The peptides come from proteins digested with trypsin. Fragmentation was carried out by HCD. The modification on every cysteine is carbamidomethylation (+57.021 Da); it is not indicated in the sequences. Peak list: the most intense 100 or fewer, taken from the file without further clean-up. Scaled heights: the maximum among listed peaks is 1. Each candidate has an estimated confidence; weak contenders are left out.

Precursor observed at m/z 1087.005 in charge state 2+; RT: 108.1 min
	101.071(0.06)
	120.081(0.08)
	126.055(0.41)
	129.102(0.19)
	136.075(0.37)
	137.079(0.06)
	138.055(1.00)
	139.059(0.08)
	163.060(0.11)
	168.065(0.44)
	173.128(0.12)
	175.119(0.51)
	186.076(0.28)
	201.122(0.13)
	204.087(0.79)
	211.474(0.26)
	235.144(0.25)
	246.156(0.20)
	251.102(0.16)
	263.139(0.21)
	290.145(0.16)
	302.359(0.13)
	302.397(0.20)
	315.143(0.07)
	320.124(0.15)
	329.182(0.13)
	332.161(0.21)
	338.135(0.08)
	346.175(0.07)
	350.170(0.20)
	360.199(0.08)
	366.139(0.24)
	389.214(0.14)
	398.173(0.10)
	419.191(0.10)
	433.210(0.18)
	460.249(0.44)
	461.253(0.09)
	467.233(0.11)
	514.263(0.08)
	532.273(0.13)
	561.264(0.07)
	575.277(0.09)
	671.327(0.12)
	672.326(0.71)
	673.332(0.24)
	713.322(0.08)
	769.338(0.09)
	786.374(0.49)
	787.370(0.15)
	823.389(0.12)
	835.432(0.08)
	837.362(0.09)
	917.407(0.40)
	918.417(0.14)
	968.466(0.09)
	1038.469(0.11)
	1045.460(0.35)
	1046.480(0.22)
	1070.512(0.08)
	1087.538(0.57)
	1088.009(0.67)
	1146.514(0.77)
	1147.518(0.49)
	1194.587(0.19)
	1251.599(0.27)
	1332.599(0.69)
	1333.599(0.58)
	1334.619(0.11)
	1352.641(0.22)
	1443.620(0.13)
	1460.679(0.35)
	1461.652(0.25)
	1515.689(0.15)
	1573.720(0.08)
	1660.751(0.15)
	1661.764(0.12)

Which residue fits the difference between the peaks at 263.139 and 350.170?
A difference of 87.031 is observed; it matches serine (S), residue mass 87.032.

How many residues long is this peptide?
18 amino acid residues.

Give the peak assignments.
175.119 = y1 +R; 290.145 = y2 +D; 389.214 = y3 +V; 460.249 = y4 +A; 575.277 = y5 +D; 672.326 = y6 +P; 786.374 = y7 +N; 917.407 = y8 +M; 1045.460 = y9 +Q; 1146.514 = y10 +T; 1332.599 = y11 +W; 1573.720 = y13 +LQ; 1660.751 = y14 +S; 263.139 = b2 +VY; 350.170 = b3 +S; 769.338 = y7-NH3; 1443.620 = y12-NH3; 332.161 = b3-H2O; 823.389 = b7-H2O; 235.144 = a2; 173.128 = internal SL-CO; 201.122 = internal SL; 251.102 = internal YS; 315.143 = internal QW; 320.124 = internal SYS-H2O; 329.182 = internal SLQ; 338.135 = internal SYS; 101.071 = imm Q; 136.075 = imm Y; 137.079 = imm Y iso1; 461.253 = y4 iso1; 673.332 = y6 iso1; 787.370 = y7 iso1; 918.417 = y8 iso1; 1046.480 = y9 iso1; 1147.518 = y10 iso1; 1333.599 = y11 iso1; 1334.619 = y11 iso2; 1661.764 = y14 iso1

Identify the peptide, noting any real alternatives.
VYSYSLQWTQMNPDAVDR (firm)

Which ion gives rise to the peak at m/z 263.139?
The ion b2 accounts for m/z 263.139: the first 2 residues (VY), charge 1+.

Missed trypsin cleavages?
No missed cleavages.

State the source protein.
MAM domain-containing glycosylphosphatidylinositol anchor protein 2 (Mdga2, P60755, Mus musculus), residues 650 to 667 (not unique: other genes encoding it, 2).